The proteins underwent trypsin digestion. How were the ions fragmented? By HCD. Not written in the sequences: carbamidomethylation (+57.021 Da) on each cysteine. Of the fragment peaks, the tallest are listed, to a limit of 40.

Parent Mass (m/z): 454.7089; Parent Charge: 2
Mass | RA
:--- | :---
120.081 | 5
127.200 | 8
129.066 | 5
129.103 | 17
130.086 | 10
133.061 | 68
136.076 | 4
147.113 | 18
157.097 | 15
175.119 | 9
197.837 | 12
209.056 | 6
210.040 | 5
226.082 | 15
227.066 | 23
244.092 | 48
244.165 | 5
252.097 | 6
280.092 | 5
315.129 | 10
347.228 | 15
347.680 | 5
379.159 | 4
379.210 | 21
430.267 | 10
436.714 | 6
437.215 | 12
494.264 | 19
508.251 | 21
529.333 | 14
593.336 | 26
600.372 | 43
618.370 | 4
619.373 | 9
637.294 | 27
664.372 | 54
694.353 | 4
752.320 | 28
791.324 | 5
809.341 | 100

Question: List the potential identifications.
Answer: VGDEEGFR [0.99]

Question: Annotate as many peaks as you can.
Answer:
175.119	y1
379.210	y3
508.251	y4
637.294	y5
752.320	y6
809.341	y7
157.097	b2
791.324	y7-H2O
129.103	a2
120.081	imm. F